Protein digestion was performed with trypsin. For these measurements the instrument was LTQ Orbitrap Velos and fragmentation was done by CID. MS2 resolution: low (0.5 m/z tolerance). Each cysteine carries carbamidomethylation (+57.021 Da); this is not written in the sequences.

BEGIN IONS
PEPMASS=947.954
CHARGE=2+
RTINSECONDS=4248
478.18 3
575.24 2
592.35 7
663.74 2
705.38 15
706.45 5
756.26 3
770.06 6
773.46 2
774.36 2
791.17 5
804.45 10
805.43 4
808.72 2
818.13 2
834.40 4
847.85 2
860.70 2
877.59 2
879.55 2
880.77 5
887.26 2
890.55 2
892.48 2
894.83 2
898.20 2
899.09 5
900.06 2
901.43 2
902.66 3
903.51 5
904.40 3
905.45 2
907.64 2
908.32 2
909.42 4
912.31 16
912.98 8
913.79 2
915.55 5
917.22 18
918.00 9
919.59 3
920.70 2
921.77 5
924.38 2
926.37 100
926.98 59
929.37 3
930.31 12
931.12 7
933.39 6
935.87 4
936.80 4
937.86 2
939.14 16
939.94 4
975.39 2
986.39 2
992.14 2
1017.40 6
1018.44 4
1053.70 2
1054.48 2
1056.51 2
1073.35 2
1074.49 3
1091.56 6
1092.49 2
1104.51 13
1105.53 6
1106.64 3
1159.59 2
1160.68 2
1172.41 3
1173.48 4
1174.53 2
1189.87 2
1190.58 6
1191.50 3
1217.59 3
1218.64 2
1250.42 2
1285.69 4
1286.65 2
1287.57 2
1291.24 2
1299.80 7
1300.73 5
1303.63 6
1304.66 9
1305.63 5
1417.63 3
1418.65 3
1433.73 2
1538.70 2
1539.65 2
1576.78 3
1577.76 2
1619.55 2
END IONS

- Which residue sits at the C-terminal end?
  Lysine (K)

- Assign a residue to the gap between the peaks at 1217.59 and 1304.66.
  Observed difference: 87.07. Matching residue: serine (S). Residue mass: 87.03.

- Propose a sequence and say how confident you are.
  * FNAEESLSNVVLNSDEK, confident, 99%

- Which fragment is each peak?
  y4 478.18
y5 592.35
y6 705.38
y6 M+1 706.45
y7 804.45
y7 M+1 805.43
y8 903.51
y8 M+1 904.40
p-H2O++ 939.14
b10-NH3 1074.49
b10 1091.56
b10 M+1 1092.49
y10 1104.51
y10 M+1 1105.53
b11-NH3 1173.48
b11-NH3 M+1 1174.53
b11 1190.58
b11 M+1 1191.50
y11 1217.59
y11 M+1 1218.64
b12-H2O 1285.69
b12 1303.63
y12 1304.66
y12 M+1 1305.63
b13 1417.63
b13 M+1 1418.65
y13 1433.73